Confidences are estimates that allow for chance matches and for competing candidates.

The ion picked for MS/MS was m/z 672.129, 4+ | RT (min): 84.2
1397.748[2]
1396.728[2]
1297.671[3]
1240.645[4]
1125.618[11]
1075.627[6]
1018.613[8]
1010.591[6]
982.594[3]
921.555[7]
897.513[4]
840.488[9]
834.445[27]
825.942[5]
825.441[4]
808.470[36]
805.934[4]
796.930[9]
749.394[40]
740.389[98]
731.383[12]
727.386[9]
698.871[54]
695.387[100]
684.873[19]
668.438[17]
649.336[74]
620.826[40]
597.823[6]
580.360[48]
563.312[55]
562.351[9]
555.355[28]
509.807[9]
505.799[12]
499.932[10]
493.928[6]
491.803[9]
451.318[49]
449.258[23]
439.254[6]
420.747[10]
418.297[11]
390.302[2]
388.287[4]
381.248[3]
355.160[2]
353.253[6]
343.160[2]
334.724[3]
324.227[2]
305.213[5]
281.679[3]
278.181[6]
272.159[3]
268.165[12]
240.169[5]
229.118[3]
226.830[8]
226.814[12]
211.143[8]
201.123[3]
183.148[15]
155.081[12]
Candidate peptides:
* [+304.2071]-LHIGDGLDN[+0.9840]GVTIGPLIDEK[+304.2071], probability 99%
Neutral mass: 2684.487 Da; Order taken from the database: G4-D5
What each peak is: GP internal = 155.081 | PL-CO internal = 183.148 | VT internal = 201.123 | PL internal = 211.143 | LD internal = 229.118 | IGP internal = 268.165 | TIG internal = 272.159 | b2 2+ = 278.181 | y2-H2O 2+ = 281.679 | whole tag = 305.213 | PLI internal = 324.227 | b3 2+ = 334.724 | IGDG internal = 343.160 | IGPL internal = 381.248 | a1 = 390.302 | b1 = 418.297 | b5 2+ = 420.747 | PLID internal = 439.254 | b6 2+ = 449.258 | y1 = 451.318 | b7 2+ = 505.799 | y6 2+ = 509.807 | b2 = 555.355 | y2-H2O = 562.351 | b8 2+ = 563.312 | y2 = 580.360 | b9 2+ = 620.826 | b10 2+ = 649.336 | b3 = 668.438 | y3 = 695.387 | b11 2+ = 698.871 | b12-H2O 2+ = 740.389 | b12 2+ = 749.394 | b13-H2O 2+ = 796.930 | b13 2+ = 805.934 | y4 = 808.470 | b14-H2O 2+ = 825.441 | b14-H2O 2+ M+1 = 825.942 | b14 2+ = 834.445 | b5 = 840.488 | b6 = 897.513 | y5 = 921.555 | a7 = 982.594 | b7 = 1010.591 | y6 = 1018.613 | y7 = 1075.627 | b8 = 1125.618 | b9 = 1240.645 | b10 = 1297.671 | b11 = 1396.728

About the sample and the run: Proteolytic enzyme: trypsin. Measured on Orbitrap Fusion Lumos.